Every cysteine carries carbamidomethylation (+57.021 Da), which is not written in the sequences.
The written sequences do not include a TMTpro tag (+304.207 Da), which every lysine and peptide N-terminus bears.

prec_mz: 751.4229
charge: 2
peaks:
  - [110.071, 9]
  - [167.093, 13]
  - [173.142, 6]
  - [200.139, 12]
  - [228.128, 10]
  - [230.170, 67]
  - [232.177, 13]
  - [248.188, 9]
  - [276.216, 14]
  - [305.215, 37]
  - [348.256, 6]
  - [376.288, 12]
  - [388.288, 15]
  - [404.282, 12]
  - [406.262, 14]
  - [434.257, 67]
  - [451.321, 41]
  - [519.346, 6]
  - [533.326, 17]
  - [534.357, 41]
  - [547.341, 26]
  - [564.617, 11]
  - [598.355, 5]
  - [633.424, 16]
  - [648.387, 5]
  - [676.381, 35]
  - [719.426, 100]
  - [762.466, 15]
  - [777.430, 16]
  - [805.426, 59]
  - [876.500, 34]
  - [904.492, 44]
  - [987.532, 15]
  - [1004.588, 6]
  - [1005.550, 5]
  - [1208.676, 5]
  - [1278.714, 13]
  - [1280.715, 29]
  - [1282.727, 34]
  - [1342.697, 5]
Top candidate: ELEEVM(ox)K
Posterior probability: 99%
Chemical formula: C53[13C]14H114N10[15N]4O21S
Calculated mass: 1500.8355 Da
Precursor error: -2.8 ppm
Backbone bonds with an ion: 6 of 6
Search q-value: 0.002
Species: Homo sapiens
Observed mass: 1500.831 Da
Residues whose order the peaks leave open: none
Identified fragments: 305.215 [tag ion], 406.262 [a1], 434.257 [b1], 451.321 [y1], 519.346 [a2], 534.357 [y2-CH4SO], 547.341 [b2], 598.355 [y2], 633.424 [y3-CH4SO], 648.387 [a3], 676.381 [b3], 719.426 [p-CH4SO 2+], 762.466 [y4-CH4SO], 777.430 [a4], 805.426 [b4], 876.500 [a5], 904.492 [b5], 987.532 [b6-CH4SO], 1004.588 [y6-CH4SO]

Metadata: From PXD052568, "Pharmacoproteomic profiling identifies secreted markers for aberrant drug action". The origin of the sample is Homo sapiens. The sample: strain: HepaRG. For digestion, trypsin was used.